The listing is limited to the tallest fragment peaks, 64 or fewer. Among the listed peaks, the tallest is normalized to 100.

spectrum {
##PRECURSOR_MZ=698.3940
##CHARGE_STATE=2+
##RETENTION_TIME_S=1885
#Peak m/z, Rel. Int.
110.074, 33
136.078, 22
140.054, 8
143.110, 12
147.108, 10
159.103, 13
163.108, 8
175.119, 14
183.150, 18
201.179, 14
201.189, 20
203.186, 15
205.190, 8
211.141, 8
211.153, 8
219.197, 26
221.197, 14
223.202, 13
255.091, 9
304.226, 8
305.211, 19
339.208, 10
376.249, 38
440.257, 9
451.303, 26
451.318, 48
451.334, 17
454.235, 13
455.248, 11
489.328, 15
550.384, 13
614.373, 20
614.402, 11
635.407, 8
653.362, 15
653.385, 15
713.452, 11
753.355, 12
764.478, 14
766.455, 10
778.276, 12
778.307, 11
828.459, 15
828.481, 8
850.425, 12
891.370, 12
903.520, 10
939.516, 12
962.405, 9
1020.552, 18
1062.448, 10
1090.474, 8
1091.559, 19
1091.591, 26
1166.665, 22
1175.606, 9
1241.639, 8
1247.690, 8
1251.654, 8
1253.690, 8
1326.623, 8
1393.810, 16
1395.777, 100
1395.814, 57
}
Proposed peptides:
1. [+304.2054]-AGLAQSLFER	0.60
2. something unlisted	0.40
Marked peaks: y1 175.12, whole tag 305.21, b1 376.25, y7 850.43, y9 1020.55

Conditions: Sample: Arachis hypogaea. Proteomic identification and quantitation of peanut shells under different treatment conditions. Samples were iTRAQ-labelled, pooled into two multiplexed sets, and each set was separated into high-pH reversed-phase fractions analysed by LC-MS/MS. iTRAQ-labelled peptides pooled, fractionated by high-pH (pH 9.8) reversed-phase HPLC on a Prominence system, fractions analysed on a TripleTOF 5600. Recorded for this sample: run type: fraction series; material: shell; extract: high-pH reversed-phase peptide fraction; itraq channels: mixed treatment conditions. Digestion of the proteins employed trypsin. The spectra were recorded on TripleTOF 5600.